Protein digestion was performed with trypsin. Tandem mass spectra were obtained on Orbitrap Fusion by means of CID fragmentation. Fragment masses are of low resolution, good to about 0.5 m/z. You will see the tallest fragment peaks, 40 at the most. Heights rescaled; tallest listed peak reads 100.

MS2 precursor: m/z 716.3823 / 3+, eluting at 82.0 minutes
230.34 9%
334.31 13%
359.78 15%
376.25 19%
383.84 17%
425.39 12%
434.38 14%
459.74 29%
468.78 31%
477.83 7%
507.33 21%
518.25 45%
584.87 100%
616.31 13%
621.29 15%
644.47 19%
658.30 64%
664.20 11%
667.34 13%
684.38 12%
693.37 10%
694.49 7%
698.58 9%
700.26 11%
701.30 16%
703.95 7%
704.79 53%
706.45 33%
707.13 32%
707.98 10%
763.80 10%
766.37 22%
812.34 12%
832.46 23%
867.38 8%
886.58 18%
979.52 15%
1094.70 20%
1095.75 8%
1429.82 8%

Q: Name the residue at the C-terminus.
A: K, lysine.

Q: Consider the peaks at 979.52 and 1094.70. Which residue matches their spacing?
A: Taking the difference yields 115.18, in agreement with aspartate (D), residue mass 115.03.

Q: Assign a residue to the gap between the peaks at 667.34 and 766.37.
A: gap=99.03; residue=valine (V); residue mass=99.07

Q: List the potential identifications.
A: [TMT6plex]-GHTAAVTSVDFNPNMK[TMT6plex]
Match probability: 99%

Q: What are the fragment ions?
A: b5^2 (334.31); y4^2 (359.78); y1 (376.25); b6^2 (383.84); b7-H2O^2 (425.39); b7^2 (434.38); b8-H2O^2 (468.78); b8^2 (477.83); y2 (507.33); b9-H2O^2 (518.25); b10^2 (584.87); y3 (621.29); b11^2 (658.30); b5 (667.34); y4-NH3 (701.30); b12-H2O^2 (706.45); b13^2 (763.80); b6 (766.37); y5 (832.46); b7 (867.38); b15^2 (886.58); y6 (979.52); y7 (1094.70); y7 M+1 (1095.75); b12 (1429.82)